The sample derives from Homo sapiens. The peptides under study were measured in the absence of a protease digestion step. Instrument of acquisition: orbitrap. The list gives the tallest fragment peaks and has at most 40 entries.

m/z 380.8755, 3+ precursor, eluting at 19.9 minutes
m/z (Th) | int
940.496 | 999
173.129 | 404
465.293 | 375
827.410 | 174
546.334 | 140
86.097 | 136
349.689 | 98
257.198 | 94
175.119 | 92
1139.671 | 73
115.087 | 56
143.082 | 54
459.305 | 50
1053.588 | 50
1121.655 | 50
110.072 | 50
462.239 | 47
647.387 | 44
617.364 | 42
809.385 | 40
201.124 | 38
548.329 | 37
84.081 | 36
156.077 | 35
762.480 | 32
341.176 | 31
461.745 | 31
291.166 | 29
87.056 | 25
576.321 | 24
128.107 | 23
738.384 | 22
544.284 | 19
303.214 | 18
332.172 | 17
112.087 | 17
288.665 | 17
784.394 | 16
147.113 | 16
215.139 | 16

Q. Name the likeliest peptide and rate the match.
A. SIIEHTRER, 99%

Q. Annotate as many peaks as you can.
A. 175.119 -> y1, 349.689 -> y5 2+, 827.410 -> y6, 940.496 -> y7, 1053.588 -> y8, 201.124 -> b2, 544.284 -> y4-NH3, 461.745 -> y7-H2O 2+, 462.239 -> y7-NH3 2+, 173.129 -> a2, 86.097 -> immonium L/I, 110.072 -> immonium H, 112.087 -> immonium R-NH3

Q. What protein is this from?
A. Outer kinetochore KNL1 complex subunit KNL1 (KNL1, Q8NG31), residues 153 to 161.

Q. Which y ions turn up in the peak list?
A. y1, y5, y6, y7 and y8.

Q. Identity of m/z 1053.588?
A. The peak at m/z 1053.588 is assigned to y8, which represents the last 8 residues (IIEHTRER), charge 1+.